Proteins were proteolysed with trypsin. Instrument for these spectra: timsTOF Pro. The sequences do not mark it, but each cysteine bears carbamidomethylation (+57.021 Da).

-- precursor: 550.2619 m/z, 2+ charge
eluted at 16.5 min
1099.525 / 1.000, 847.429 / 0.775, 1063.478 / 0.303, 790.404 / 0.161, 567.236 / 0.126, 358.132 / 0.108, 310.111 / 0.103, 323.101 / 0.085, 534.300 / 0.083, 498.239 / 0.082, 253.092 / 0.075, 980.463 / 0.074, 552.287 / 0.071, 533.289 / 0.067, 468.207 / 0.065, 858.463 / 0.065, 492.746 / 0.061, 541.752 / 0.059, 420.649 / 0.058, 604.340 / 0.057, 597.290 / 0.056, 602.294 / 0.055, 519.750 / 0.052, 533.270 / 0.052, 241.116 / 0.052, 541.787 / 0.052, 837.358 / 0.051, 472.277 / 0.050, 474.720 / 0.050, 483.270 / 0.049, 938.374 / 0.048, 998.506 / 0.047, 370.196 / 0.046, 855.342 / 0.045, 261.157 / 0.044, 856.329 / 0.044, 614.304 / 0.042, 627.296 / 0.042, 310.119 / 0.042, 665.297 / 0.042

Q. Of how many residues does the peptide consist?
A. 10 residues long.

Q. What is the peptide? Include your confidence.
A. DHGWAEGTVK - 99%

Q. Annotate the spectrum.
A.
mz,ion
253.092,b2
310.111,b3
468.207,b9-H2O^2
492.746,y9^2
533.289,y5
541.752,precursor-NH3^2
567.236,b5
604.340,y6
790.404,y7
847.429,y8